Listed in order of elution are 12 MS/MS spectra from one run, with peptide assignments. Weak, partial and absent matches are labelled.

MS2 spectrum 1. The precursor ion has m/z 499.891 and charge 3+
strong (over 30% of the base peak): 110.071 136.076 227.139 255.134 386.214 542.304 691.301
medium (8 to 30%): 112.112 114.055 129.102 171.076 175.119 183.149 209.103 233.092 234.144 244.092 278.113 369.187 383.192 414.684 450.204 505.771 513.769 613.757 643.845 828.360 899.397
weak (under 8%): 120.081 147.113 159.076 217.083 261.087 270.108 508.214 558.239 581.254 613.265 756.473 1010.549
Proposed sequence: [+26.0157]-LDQSEAHC[+45.9877]GVPNR (0.40)
Observed mass: 1496.651 Da
Assignments: imm H at 110.071, a1 at 112.112, y1 at 175.119, int AH at 209.103, int SE at 217.083, a2 at 227.139, int DQ at 244.092, b2 at 255.134, y3-NH3 at 369.187, b3 at 383.192, y3 at 386.214, y7²⁺ at 414.684, y8²⁺ at 450.204, y5 at 542.304, y10²⁺ at 558.239, b5-H2O at 581.254, y11-H2O²⁺ at 613.265, y11-NH3²⁺ at 613.757, y6 at 691.301, y7 at 828.360, y8 at 899.397

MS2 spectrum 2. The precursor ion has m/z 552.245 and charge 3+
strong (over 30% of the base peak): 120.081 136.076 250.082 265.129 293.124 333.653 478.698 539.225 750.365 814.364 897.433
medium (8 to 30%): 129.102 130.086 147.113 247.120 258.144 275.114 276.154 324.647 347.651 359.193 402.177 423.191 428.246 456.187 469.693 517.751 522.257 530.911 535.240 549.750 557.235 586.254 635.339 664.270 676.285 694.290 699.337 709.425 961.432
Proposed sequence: (+26.02)-EHYTHFDLYM(+15.99)EK (0.85)
Cleavages seen: 10 of 11; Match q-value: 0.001; Observed mass: 1653.713 Da
Assignments: imm F at 120.081, y1-H2O at 129.102, y1-NH3 at 130.086, imm Y at 136.076, y1 at 147.113, y2-H2O at 258.144, a2 at 265.129, b2-H2O at 275.114, y2 at 276.154, b2 at 293.124, b5²⁺ at 347.651, y3-CH4SO at 359.193, int HYT at 402.177, y3 at 423.191, b3 at 456.187, b7-H2O²⁺ at 469.693, b7²⁺ at 478.698, y8-CH4SO²⁺ at 517.751, y4-CH4SO at 522.257, precursor-CH4SO³⁺ at 530.911, b8²⁺ at 535.240, b4-H2O at 539.225, y8²⁺ at 549.750, b4 at 557.235, y4 at 586.254, y5-CH4SO at 635.339, b5-H2O at 676.285, b5 at 694.290, y5 at 699.337, y6-CH4SO at 750.365, y6 at 814.364, y7-CH4SO at 897.433, y7 at 961.432

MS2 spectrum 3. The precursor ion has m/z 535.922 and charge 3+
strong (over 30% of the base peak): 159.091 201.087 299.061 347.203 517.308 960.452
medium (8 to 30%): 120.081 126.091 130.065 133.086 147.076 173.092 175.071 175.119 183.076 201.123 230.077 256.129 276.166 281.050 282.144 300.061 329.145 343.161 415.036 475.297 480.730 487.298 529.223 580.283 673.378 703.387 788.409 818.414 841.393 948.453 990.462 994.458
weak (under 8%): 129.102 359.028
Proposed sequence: SSVNDIGDDWK(+42.01)ATR (0.90)
Cleavages seen: 8 of 13; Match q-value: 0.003; Observed mass: 1604.744 Da
Assignments: imm K(ac)-NH3 at 126.091, a2 at 147.076, imm W at 159.091, b2 at 175.071, y1 at 175.119, b3-H2O at 256.129, y2 at 276.166, int VND at 329.145, int NDI at 343.161, y3 at 347.203, y4 at 517.308, y5 at 703.387, y6 at 818.414, y8 at 990.462

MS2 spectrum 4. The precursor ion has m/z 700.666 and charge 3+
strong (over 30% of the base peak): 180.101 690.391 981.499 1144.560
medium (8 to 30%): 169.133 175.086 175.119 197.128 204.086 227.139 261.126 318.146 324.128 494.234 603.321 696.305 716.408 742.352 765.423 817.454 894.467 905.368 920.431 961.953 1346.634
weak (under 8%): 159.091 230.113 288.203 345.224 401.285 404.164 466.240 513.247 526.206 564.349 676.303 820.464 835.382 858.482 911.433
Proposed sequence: LM(+15.99)GLGEHW(+15.99)YSESNYILR (0.90)
Cleavages seen: 13 of 16; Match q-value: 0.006; Observed mass: 2098.976 Da
Assignments: imm W at 159.091, y1 at 175.119, b2-CH4SO at 197.128, b2 at 261.126, y2 at 288.203, b3 at 318.146, int GEH at 324.128, y3 at 401.285, int GEHW(+15.99) at 526.206, y4 at 564.349, y11²⁺ at 742.352, y6 at 765.423, y13²⁺ at 835.382, y7 at 894.467, y15-H2O²⁺ at 911.433, y15²⁺ at 920.431, y8 at 981.499, y9 at 1144.560, y10 at 1346.634

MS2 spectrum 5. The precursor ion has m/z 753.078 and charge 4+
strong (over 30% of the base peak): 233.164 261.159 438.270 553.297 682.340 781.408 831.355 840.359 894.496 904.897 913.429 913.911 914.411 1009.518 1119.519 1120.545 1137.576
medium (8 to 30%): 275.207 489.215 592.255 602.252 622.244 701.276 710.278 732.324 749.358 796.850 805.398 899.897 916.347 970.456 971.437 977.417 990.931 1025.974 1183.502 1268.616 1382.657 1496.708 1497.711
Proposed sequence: FIVNEGHHYGHGDESFPGLFM(+15.99)HYDTS (0.90)
Cleavages seen: 8 of 25; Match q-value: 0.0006; Observed mass: 3008.283 Da
Assignments: a2 at 233.164, b2 at 261.159, y10²⁺ at 592.255, y5 at 622.244, b13²⁺ at 732.324, b14²⁺ at 796.850, b15²⁺ at 840.359, b16-H2O²⁺ at 904.897, y7 at 916.347, b18²⁺ at 990.931, y10 at 1183.502

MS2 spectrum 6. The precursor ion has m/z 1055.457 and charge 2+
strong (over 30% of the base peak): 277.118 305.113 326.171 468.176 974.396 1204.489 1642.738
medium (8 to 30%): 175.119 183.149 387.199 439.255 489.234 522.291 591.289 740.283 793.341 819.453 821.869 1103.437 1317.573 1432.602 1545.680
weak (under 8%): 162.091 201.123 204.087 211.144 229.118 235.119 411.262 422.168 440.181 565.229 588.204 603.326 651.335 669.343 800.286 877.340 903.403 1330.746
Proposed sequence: [+26.0157]-YDYPLDLTEPHC[+45.9877]GFPDR (0.40)
Observed mass: 2108.899 Da
Assignments: a1 at 162.091, y1 at 175.119, int PL-CO at 183.149, int LD-CO at 201.123, int PL at 211.144, int LD at 229.118, int PH at 235.119, a2 at 277.118, b2 at 305.113, int PLD at 326.171, y3 at 387.199, int PLDL at 439.255, a3 at 440.181, b3 at 468.176, int DYPL at 489.234, b4 at 565.229, int PHC[+45.9877]GF at 588.204, y5 at 591.289, int PLDLTE at 669.343, y6 at 740.283, b6 at 793.341, y14²⁺ at 821.869, y7 at 877.340, y15²⁺ at 903.403, y8 at 974.396, y9 at 1103.437, y10 at 1204.489, y11 at 1317.573, y12 at 1432.602, y13 at 1545.680, y14 at 1642.738

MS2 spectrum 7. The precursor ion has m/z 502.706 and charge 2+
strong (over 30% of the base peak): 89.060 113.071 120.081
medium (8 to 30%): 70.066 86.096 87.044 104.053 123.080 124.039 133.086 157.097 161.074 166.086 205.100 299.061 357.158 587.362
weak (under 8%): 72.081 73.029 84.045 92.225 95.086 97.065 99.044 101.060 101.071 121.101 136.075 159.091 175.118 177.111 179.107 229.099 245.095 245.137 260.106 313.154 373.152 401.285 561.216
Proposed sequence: GMPM(+15.99)QMFF (0.30); GM(+15.99)PMQMFF (0.20)
Observed mass: 1003.397 Da
Assignments (best match): imm P at 70.066, imm Q-NH3 at 84.045, imm Q at 101.071, imm M at 104.053, imm F at 120.081, a2 at 161.074, y1 at 166.086, y2 at 313.154, int PM(+15.99)Q at 373.152, b5 at 561.216

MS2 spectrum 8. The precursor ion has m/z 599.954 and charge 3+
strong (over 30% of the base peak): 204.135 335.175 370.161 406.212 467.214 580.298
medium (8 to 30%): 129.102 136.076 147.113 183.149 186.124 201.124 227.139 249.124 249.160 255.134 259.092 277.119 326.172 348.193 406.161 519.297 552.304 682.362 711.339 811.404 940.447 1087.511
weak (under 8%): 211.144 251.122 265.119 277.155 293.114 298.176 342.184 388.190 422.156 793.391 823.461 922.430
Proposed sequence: (+26.02)-VEDPLMFEEYIAMGK (0.90)
Cleavages seen: 13 of 14; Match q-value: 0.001; Observed mass: 1796.840 Da
Assignments: y1-H2O at 129.102, imm Y at 136.076, y1 at 147.113, int PL-CO at 183.149, y2-H2O at 186.124, y2 at 204.135, int PL at 211.144, a2 at 227.139, int FE-CO at 249.124, int YI-CO at 249.160, b2 at 255.134, int EE at 259.092, int EY-CO at 265.119, int FE at 277.119, int YI at 277.155, int EY at 293.114, int DPL at 326.172, y3 at 335.175, int PLM at 342.184, int YIA at 348.193, b3 at 370.161, int FEE at 406.161, y4 at 406.212, int EEY at 422.156, b4 at 467.214, y5 at 519.297, a5 at 552.304, b5 at 580.298, y6 at 682.362, b6 at 711.339, y7-H2O at 793.391, y7 at 811.404, y8-H2O at 922.430, y8 at 940.447, y9 at 1087.511

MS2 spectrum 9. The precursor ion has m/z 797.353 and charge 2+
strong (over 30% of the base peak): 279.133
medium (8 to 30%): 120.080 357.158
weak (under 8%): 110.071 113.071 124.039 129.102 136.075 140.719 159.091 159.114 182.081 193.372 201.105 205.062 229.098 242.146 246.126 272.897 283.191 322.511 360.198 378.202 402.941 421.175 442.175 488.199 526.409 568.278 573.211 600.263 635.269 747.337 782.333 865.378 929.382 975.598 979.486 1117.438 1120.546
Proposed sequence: GM(+15.99)PMQMFFMVVPY (0.25); GMPMQM(+15.99)FFMVVPY (0.10); GMPMQMFFM(+15.99)VVPY (0.05); GMPM(+15.99)QMFFMVVPY (0.05)
Observed mass: 1592.691 Da
Assignments (best match): imm F at 120.080, imm Y at 136.075, y1 at 182.081, int PM-CO at 201.105, b2 at 205.062, int PM at 229.098, y2 at 279.133, int PMQ at 357.158, y3 at 378.202, int PMQM at 488.199, int PMQMF at 635.269, int PMQMFF at 782.333, b9 at 1117.438

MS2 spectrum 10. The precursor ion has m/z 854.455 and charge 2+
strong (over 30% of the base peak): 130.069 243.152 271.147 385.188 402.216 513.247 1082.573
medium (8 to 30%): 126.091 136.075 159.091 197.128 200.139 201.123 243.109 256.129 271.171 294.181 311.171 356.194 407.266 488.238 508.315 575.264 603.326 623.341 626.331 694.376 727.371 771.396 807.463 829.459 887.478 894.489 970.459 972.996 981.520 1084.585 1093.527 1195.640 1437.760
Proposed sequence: (+26.02)-MLNQITSSLADTLFK (0.85)
Cleavages seen: 12 of 14; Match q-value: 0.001; Observed mass: 1706.895 Da
Assignments: a1 at 130.069, int SL at 201.123, int NQ at 243.109, a2 at 243.152, b2 at 271.147, y2 at 294.181, int LNQ at 356.194, b3 at 385.188, y3 at 407.266, y4 at 508.315, b4 at 513.247, y5 at 623.341, b5 at 626.331, y6 at 694.376, b6 at 727.371, y7 at 807.463, y8 at 894.489, y9 at 981.520, y10 at 1082.573, y11 at 1195.640, y13 at 1437.760

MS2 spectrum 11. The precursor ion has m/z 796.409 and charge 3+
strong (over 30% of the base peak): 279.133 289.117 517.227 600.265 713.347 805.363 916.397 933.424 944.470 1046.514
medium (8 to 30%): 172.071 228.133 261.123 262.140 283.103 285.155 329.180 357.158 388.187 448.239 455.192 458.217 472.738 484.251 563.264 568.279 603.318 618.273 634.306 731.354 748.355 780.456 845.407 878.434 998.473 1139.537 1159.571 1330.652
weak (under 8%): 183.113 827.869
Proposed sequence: (+26.02)-FDVETINVLGNIIQGNADSVDK (0.90)
Cleavages seen: 16 of 21; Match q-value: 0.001; Observed mass: 2386.205 Da
Assignments: int GN at 172.071, int IN at 228.133, a2 at 261.123, y2 at 262.140, int LGN at 285.155, b2 at 289.117, int TIN at 329.180, b3 at 388.187, y4 at 448.239, y9-H2O²⁺ at 458.217, b4 at 517.227, y5 at 563.264, b5-H2O at 600.265, b5 at 618.273, y6 at 634.306, b6-H2O at 713.347, b6 at 731.354, y7 at 748.355, y8 at 805.363, b7 at 845.407, y9-NH3 at 916.397, y9 at 933.424, b8 at 944.470, y10 at 1046.514, y13 at 1330.652

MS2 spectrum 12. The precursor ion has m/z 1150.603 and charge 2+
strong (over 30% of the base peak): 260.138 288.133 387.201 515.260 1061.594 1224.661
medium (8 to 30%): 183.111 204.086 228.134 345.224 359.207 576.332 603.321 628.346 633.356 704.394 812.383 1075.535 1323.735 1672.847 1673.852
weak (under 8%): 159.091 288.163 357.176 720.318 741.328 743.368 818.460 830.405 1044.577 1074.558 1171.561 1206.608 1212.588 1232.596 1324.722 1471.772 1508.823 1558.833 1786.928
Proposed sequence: (+26.02)-NFVQIDSFVYPFIAGTNTIK (0.90)
Cleavages seen: 12 of 19; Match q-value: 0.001; Observed mass: 2299.191 Da
Assignments: int VQ at 228.134, a2 at 260.138, b2 at 288.133, int QID at 357.176, a3 at 359.207, b3 at 387.201, b4 at 515.260, y5 at 576.332, b5 at 628.346, y6 at 633.356, y7 at 704.394, b6 at 743.368, b7-H2O at 812.383, b7 at 830.405, y10-NH3 at 1044.577, y10 at 1061.594, y11 at 1224.661, y12 at 1323.735, y15 at 1672.847, y15 13C at 1673.852

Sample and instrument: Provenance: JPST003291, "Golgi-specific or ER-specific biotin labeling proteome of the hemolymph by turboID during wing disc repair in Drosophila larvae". Material from Drosophila melanogaster was analysed. Sample details: material: larval hemolymph; genotype: fat body Mgat2-V5-TurboID (Golgi-targeted); treatment: wing disc ablation. The enzyme used for digestion was trypsin. Acquisition details: instrument Q Exactive, fragmentation HCD.